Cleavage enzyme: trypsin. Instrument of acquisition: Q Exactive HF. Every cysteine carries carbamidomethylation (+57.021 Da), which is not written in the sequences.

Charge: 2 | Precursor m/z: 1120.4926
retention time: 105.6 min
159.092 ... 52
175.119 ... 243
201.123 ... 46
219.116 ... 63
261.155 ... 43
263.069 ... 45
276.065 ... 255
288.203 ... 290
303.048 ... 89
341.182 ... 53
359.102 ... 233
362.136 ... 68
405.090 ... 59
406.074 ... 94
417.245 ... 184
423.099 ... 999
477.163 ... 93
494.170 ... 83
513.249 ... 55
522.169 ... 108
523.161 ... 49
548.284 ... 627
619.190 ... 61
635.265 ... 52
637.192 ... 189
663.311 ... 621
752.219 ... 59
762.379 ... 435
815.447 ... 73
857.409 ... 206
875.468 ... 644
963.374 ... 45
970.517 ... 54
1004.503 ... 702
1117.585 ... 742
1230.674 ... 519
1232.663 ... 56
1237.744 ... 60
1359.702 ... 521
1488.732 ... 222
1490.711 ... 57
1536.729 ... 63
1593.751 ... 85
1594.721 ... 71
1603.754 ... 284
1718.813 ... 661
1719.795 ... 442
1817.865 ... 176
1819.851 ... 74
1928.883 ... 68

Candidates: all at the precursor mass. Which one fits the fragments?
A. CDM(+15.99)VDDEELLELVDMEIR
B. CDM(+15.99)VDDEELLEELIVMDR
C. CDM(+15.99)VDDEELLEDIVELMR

Selected: A, CDM(+15.99)VDDEELLELVDMEIR. Matching the b and y ions to the spectrum gives 19 for A, 14 for B and 15 for C.

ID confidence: very strong
Matched peaks: [(175.12, "y1 +R"), (288.20, "y2 +I"), (417.25, "y3 +E"), (548.28, "y4 +M"), (663.31, "y5 +D"), (762.38, "y6 +V"), (875.47, "y7 +L"), (1004.50, "y8 +E"), (1117.59, "y9 +L"), (1230.67, "y10 +L"), (1359.70, "y11 +E"), (1488.73, "y12 +E"), (1718.81, "y14 +DD"), (1817.87, "y15 +V"), (276.07, "b2 +CD"), (423.10, "b3 +M(+15.99)"), (522.17, "b4 +V"), (637.19, "b5 +D"), (752.22, "b6 +D"), (359.10, "b3-CH4SO"), (405.09, "b3-H2O"), (619.19, "b5-H2O"), (494.17, "a4"), (263.07, "internal-DM(+15.99)"), (362.14, "internal-DM(+15.99)V"), (477.16, "internal-DM(+15.99)VD")]